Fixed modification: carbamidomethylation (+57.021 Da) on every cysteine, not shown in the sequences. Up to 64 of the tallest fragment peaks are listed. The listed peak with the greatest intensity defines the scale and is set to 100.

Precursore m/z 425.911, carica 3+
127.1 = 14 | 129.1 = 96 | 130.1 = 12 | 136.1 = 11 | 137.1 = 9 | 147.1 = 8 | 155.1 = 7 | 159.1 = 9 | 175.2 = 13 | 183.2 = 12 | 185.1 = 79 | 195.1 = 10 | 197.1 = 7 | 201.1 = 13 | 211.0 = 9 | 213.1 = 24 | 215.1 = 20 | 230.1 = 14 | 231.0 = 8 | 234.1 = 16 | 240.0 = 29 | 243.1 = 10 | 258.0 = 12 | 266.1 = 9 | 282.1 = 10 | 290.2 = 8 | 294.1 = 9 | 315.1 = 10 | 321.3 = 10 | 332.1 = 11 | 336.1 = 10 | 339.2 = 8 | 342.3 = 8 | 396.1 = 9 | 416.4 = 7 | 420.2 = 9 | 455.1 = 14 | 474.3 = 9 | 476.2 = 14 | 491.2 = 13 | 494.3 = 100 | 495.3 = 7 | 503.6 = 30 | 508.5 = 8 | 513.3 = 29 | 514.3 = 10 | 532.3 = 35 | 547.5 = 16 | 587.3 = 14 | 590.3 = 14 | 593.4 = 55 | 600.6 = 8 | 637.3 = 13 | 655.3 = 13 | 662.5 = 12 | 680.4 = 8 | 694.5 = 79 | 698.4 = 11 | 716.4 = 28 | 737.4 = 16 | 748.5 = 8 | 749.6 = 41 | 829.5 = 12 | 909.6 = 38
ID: VLGPCSDILK(+8)R(+10), probability 0.99
Molecular formula: C42[13C]12H96N10[15N]6O16S; Calculated monoisotopic mass: 1274.7136 Da; Backbone bonds with an ion: 8 of 10; Protein: cAMP-dependent protein kinase type I-alpha regulatory subunit (PRKAR1A, P10644); Location: 358-368; Measured neutral mass: 1274.711 Da; Order taken from the database: V1-L2
Ions assigned: y1 (185.1), y2 (321.3), y4 (547.5), y5 (662.5), y5++ (332.1), y6 (749.6), y7 (909.6), y8++ (503.6), y9++ (532.3), y3-H2O (416.4), parent-H2O+++ (420.2)

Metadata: Sample origin: Homo sapiens. Sample conditions: strain: HEK293 Flp-In T-REx; material: whole cell lysate; medium: SILAC DMEM high glucose with 10% dialyzed FBS; time: 72 h after siRNA transfection; silac mix: TRABD siRNA versus non-targeting siRNA. Proteins were subjected to digestion with trypsin. The mass spectrometer used was Orbitrap Ascend, with HCD as the fragmentation method. The fragment scans are low resolution (about ±0.5 m/z).